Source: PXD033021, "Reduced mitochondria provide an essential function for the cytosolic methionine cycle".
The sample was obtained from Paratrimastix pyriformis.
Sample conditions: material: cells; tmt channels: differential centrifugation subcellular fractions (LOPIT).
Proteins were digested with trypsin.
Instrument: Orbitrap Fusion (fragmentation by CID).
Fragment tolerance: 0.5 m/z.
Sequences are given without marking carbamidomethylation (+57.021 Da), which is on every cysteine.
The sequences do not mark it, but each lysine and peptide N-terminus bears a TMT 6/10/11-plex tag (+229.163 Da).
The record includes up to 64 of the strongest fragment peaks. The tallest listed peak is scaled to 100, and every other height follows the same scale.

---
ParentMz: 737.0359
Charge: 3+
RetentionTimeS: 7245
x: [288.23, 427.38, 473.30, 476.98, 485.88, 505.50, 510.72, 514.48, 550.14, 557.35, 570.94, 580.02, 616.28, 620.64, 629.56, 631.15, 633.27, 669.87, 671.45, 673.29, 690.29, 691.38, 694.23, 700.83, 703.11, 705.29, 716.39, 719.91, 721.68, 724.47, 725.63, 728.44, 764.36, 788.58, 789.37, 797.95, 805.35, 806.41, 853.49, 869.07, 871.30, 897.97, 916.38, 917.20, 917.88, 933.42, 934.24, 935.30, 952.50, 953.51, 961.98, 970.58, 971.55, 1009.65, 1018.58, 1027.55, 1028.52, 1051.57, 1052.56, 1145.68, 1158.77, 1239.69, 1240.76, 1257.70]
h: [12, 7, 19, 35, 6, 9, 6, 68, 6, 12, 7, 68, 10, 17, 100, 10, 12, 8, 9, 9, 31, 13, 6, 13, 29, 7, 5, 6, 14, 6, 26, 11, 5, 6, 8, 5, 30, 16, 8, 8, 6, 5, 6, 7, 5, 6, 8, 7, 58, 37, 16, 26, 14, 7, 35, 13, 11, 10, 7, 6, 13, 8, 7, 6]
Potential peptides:
* VDATGPTVGMVFDGCGQLR, 99%
Molecular formula: C91[13C]4H154N25[15N]O30S2; Monoisotopic mass: 2208.0870 Da; Precursor error: -0.5 ppm; Intensity explained: 70%; Observed mass: 2208.086 Da; Order not shown by the fragments: V1-T7, G16-Q17, L18-R19
Labelled peaks:
  288.23 y2
  473.30 y4
  476.98 y8++
  505.50 b9-H2O++
  514.48 b9++
  570.94 b10-H2O++
  580.02 b10++
  616.28 b4 or y5-NH3
  620.64 y11++ or b11-H2O++
  629.56 b11++
  633.27 y5
  669.87 y12++
  673.29 b5 or y6-NH3
  690.29 y6
  691.38 y6 M+1
  703.11 b12++
  805.35 y7
  806.41 y7 M+1
  853.49 b7-H2O
  869.07 b15++
  952.50 y8
  953.51 y8 M+1
  970.58 b8
  971.55 b8 M+1
  1027.55 b9
  1028.52 b9 M+1
  1051.57 y9
  1052.56 y9 M+1
  1239.69 b11-H2O or y11
  1257.70 b11